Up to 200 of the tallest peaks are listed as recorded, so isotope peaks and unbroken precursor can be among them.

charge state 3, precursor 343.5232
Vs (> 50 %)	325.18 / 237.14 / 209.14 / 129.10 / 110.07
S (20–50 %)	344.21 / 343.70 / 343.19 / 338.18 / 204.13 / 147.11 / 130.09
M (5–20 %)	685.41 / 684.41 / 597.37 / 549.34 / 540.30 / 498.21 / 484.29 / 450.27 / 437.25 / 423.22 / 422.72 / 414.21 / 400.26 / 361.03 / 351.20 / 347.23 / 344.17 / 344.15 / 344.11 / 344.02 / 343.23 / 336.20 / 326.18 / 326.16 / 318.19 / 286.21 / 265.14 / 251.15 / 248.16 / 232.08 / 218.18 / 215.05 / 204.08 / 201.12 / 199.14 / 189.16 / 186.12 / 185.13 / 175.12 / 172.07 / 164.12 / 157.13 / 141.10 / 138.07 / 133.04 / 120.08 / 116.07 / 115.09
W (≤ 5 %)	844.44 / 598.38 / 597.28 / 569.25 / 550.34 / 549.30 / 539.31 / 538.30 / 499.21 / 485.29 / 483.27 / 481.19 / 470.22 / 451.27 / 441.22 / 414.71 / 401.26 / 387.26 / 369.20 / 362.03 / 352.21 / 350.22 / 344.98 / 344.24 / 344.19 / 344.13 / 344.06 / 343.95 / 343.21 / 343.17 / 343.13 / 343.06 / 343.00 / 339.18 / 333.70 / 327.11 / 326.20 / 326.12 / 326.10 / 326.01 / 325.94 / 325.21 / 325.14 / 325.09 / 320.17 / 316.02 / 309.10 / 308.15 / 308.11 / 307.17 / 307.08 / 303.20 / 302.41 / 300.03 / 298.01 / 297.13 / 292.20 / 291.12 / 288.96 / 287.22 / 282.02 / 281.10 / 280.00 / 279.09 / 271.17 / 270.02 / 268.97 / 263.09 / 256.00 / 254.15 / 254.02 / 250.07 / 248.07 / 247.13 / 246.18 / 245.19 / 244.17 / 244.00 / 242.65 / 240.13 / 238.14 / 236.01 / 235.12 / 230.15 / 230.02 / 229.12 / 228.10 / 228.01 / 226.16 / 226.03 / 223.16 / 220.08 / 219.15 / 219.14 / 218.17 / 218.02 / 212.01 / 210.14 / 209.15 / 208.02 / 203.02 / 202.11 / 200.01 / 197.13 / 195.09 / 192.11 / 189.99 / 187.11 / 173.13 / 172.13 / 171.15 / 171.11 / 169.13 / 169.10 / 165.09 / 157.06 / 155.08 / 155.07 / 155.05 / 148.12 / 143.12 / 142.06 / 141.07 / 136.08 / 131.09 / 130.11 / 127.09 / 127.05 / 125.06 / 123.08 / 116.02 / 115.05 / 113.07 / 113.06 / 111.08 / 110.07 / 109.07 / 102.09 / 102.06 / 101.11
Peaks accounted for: 147.11 y1 +K, 248.16 y2 +T, 347.23 y3 +V, 484.29 y4 +H, 242.65 y4^2, 597.37 y5 +L, 684.41 y6 +S, 844.44 y7 +C[Carbamidomethyl], 422.72 y7^2, 185.13 b2 +IA, 129.10 y1-H2O, 130.09 y1-NH3, 230.15 y2-H2O, 116.07 y2-NH3^2, 333.70 y6-H2O^2, 414.21 y7-NH3^2, 157.13 a2, 320.17 internal SLH-H2O, 338.18 internal SLH, 350.22 internal LHV, 437.25 internal SLHV, 498.21 internal C[Carbamidomethyl]SLH, 101.11 immonium K, 110.07 immonium H, 133.04 immonium C(cam), 111.08 immonium H 13C, 130.11 y1-H2O 13C, 131.09 y1-NH3 13C, 148.12 y1 13C, 339.18 internal SLH 13C, 414.71 y7-NH3^2 13C, 423.22 y7^2 13C, 485.29 y4 13C, 499.21 internal C[Carbamidomethyl]SLH 13C, 598.38 y5 13C, 685.41 y6 13C
Shortlist:
1. IAC[Carbamidomethyl]SLHVTK, 99%
Chemical formula: C44H77N13O13S; Precursor error: -0.7 ppm; Bonds covered: 7 of 8; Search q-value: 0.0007; Observed mass: 1027.548 Da; Stretches of unproven order: I1-A2

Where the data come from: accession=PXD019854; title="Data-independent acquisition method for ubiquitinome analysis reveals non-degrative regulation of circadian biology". The specimen is from Homo sapiens. Sample details: strain: U2OS; material: cells; treatment: MG132 (proteasome inhibitor); dose: 10 µM; time: 4 h; medium: DMEM with 10% fetal bovine serum; extract: diGly (K-ε-GG) antibody enrichment; fraction: pool P2. Digest: trypsin. Setup: Q Exactive, HCD.